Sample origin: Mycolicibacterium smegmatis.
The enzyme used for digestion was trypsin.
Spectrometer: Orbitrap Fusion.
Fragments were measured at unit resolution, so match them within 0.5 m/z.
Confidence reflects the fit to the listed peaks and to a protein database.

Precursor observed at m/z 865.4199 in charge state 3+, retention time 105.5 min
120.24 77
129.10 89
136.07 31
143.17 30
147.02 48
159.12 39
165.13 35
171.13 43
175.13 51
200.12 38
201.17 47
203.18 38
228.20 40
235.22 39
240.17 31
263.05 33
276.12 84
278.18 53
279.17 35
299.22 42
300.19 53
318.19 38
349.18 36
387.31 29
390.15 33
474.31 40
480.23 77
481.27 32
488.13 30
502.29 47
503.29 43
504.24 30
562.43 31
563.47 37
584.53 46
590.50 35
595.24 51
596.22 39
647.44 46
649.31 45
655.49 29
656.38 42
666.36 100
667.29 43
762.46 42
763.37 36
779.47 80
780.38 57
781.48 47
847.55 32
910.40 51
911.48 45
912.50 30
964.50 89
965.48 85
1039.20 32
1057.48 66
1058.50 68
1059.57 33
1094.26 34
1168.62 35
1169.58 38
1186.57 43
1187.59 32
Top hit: KQFGTSISDFQAVQFMLADMAMK, 99%
Formula: C115H180N28O34S3 | Theoretical neutral mass: 2593.2379 Da | Precursor error: -0.0 ppm | Intensity explained: 34% | Cleavages seen: 14 of 22 | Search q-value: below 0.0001 | From protein: Probable acyl-CoA dehydrogenase fadE25 (MSMEG_1821, A0QTF4) | Residues: 278-300 | Protein's organism: Mycolicibacterium smegmatis
Fragment assignments: 129.10 y1-H2O or b2 2+; 147.02 y1; 278.18 y2; 349.18 y3; 387.31 b3-NH3; 480.23 y4; 481.27 y4 M+1; 595.24 y5; 649.31 b6; 655.49 b12 2+; 666.36 y6; 667.29 y6 M+1; 762.46 b7; 779.47 y7; 910.40 y8; 964.50 b9; 1057.48 y9; 1169.58 y21 2+